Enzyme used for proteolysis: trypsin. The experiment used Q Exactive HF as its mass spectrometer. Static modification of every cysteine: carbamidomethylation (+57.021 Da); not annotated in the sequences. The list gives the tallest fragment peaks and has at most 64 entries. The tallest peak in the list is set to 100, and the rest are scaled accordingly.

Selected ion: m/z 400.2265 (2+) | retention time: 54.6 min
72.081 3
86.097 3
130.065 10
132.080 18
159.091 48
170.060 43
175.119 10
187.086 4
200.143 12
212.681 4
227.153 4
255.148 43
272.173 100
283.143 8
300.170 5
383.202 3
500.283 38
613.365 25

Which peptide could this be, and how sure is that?
- KGNLDPR, probability 85%
- none of these, probability 15%

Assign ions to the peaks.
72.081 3 unknown
86.097 3 L/I immonium
130.065 10 unknown
132.080 18 unknown
159.091 48 unknown
170.060 43 unknown
175.119 10 y1+
187.086 4 unknown
200.143 12 unknown
212.681 4 unknown
227.153 4 unknown
255.148 43 y2-NH3+
272.173 100 y2+
283.143 8 b3-NH3+
300.170 5 b3+
383.202 3 unknown
500.283 38 y4+
613.365 25 unknown

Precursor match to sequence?
The expected m/z is 400.2247, making the error +4.6 ppm.

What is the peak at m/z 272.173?
m/z 272.173 is assigned as y2+, that is, the last 2 residues (PR), charge 1+.

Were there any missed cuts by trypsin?
Yes; the enzyme missed 1, after K1.

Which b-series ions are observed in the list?
b3.